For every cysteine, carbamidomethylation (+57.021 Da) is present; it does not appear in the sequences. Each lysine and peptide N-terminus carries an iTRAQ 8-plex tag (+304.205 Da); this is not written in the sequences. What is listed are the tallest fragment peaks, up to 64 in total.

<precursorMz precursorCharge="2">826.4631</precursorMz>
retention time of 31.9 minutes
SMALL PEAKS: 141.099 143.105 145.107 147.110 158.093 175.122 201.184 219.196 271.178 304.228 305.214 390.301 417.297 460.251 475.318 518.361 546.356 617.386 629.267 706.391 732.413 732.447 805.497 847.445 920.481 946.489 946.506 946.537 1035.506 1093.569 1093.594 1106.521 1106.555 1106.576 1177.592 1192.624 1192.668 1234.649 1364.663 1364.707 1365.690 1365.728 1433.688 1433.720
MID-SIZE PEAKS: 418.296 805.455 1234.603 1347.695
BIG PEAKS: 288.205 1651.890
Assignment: IGAADDVFVGDIR
Chance of being right: 99%
Other possibilities: n/a
PTMs: only the fixed ones
Molecular formula: C66[13C]7H118N19[15N]O23
Precursor mass error: +14.1 ppm
Explained intensity: 78%
Bonds covered: 11 of 12
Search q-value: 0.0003
Organism: Arachis hypogaea
Observed mass: 1650.912 Da
Matched peaks: y1-NH3 at 158.093; y1 at 175.122; y2-NH3 at 271.178; y2 at 288.205; tag ion at 305.214; a1 at 390.301; b1 at 418.296; y4 at 460.251; b2 at 475.318; a3 at 518.361; b3 at 546.356; b4 at 617.386; y6 at 706.391; b5 at 732.413; y7 at 805.455; b6 at 847.445; y8 at 920.481; b7 at 946.506; y9 at 1035.506; b8 at 1093.594; y10 at 1106.555; y11 at 1177.592; b9 at 1192.668; y12 at 1234.603; b11 at 1364.707; parent at 1651.890

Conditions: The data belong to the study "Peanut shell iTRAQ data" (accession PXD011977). The sample was sourced from Arachis hypogaea. Proteins were subjected to digestion with trypsin. The data come from TripleTOF 5600.